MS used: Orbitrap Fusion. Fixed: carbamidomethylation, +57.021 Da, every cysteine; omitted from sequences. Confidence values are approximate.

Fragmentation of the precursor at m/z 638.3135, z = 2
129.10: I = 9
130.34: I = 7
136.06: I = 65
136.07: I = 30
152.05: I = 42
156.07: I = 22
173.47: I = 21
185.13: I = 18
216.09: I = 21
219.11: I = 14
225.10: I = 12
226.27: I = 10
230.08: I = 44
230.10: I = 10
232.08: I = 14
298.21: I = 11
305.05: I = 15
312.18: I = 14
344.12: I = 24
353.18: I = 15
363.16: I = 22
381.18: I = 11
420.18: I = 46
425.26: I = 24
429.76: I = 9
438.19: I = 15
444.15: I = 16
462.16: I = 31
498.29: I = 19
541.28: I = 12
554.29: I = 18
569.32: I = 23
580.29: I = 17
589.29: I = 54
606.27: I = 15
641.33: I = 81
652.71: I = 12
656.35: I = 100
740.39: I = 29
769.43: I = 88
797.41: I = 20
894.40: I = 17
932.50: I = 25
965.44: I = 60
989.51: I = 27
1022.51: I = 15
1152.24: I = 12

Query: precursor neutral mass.
Take the m/z, subtract 1.00728, multiply what remains by 2, and you get 1274.612 Da.

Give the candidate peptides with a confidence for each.
* DGNGYISAAELR[+10.0083] (99%)

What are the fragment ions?
185.13  y1
298.21  y2
498.29  y4
569.32  y5
656.35  y6
769.43  y7
932.50  y8
989.51  y9
344.12  b4
136.07  immonium Y

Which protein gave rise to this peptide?
Calmodulin-1 (CALM1, P0DP23), residues 96 to 107 (shared; other genes: 2).